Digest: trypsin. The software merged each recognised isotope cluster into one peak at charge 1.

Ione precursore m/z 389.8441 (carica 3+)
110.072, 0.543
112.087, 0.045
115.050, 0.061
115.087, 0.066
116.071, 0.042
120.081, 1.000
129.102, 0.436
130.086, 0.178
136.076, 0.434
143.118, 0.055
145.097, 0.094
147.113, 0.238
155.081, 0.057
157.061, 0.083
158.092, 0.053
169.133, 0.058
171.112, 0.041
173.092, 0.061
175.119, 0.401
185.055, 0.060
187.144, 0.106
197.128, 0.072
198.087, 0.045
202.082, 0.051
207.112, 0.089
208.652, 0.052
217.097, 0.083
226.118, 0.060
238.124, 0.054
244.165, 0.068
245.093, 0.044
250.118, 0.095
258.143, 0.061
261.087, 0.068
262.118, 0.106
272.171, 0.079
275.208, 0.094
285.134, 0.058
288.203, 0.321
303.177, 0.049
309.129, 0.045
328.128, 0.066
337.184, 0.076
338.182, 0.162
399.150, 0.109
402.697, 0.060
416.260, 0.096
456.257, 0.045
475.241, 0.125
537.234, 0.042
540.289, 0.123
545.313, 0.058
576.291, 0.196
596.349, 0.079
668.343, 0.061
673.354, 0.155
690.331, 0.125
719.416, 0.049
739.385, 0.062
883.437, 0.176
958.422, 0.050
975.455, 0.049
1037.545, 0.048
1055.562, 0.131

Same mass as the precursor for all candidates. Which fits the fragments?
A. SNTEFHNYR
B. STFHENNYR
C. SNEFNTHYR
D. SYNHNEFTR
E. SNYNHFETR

C
Totals of matched b and y ions: 3 for A, 2 for B, 7 for C, 1 for D and 2 for E.

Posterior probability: 0.99
Identified fragments: 120.08 (imm(F)), 110.07 (imm(H)), 136.08 (imm(Y)), 175.12 (y1), 576.29 (y4), 338.18 (y2), 475.24 (y3), 690.33 (y5), 262.12 (int. FN), 185.06 (b2-NH3), 238.12 (y3 2+), 158.09 (y1-NH3), 202.08 (b2), 112.09 (imm(R-NH3))